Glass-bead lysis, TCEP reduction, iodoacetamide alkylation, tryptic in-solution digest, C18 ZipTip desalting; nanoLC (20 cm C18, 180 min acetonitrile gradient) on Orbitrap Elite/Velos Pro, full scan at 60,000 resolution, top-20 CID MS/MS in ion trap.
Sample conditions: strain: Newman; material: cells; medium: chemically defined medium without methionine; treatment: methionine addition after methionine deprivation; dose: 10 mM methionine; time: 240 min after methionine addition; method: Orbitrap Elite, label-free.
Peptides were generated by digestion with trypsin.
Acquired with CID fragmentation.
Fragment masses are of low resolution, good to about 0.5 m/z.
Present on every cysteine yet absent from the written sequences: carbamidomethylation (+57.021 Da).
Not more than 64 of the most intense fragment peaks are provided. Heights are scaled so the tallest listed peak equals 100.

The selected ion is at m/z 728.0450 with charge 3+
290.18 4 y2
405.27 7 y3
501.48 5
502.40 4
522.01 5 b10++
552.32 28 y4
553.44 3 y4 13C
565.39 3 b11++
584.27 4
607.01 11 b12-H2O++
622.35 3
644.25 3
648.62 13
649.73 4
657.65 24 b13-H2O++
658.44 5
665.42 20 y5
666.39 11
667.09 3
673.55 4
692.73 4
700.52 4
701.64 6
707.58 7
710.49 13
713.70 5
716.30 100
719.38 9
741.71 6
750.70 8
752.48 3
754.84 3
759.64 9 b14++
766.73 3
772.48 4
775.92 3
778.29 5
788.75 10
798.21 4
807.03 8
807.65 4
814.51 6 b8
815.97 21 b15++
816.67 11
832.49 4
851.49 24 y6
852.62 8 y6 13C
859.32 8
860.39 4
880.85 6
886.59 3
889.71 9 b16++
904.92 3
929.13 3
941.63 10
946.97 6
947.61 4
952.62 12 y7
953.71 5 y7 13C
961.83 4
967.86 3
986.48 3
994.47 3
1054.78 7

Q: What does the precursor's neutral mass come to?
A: 2181.113 Da, obtained as 3 × (m/z − 1.00728).

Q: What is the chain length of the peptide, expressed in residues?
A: The peptide is 19 residues long.

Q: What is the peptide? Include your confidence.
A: GAVKFPITLDSTTWIFDDR - secure, 99%